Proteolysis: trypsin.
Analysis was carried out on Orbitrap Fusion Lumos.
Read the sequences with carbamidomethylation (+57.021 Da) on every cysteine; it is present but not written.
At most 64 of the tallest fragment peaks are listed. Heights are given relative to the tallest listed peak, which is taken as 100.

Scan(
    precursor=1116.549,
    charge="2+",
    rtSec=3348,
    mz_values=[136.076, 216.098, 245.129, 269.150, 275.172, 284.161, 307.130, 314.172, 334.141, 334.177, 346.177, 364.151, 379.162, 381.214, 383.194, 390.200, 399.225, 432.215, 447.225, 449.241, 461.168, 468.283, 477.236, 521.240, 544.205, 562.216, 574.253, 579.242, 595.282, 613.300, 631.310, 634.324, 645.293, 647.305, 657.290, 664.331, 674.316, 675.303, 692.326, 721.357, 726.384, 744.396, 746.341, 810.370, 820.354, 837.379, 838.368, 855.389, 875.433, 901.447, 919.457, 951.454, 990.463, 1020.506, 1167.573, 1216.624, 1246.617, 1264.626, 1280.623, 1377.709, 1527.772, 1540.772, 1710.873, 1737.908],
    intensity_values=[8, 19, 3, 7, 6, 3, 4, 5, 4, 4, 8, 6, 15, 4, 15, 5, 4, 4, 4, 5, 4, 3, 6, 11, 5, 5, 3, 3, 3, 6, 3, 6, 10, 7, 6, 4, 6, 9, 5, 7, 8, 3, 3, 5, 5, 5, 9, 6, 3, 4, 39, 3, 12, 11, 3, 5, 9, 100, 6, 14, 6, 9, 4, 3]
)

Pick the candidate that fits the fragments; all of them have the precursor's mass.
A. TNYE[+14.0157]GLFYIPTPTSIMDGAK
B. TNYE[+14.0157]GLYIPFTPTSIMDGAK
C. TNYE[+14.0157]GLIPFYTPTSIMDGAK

B: TNYE[+14.0157]GLYIPFTPTSIMDGAK. How many b and y ions does each candidate match? 13 for A, 17 for B and 13 for C.

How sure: 90%
Peak annotations:
  1264.63 y12+
  919.46 y9+
  216.10 b2+
  379.16 b3+
  1377.71 y13+
  521.24 y5+
  1020.51 y10+
  645.29 PTSIMD internal
  838.37 b7-NH3+
  1540.77 y14+
  1246.62 y12-H2O+
  675.30 b6-NH3+
  346.18 PFT internal
  136.08 Y immonium
  721.36 y7+
  364.15 YE[+14.0157]G internal
  855.39 b7+
  634.32 y6+
  275.17 y3+
  674.32 b6-H2O+
  477.24 YE[+14.0157]GL internal
  692.33 b6+
  390.20 y4+
  837.38 b7-H2O+
  314.17 E[+14.0157]GL internal
  562.22 b5-NH3+
  307.13 YE[+14.0157] internal
  334.18 GLY internal
  901.45 y9-H2O+
  664.33 a6+
  1710.87 y16+
  399.23 PTSI internal
  447.23 FTPT internal
  631.31 PFTPTS internal
  579.24 b5+
  951.45 b8-NH3+
  245.13 PF internal
  1167.57 y11+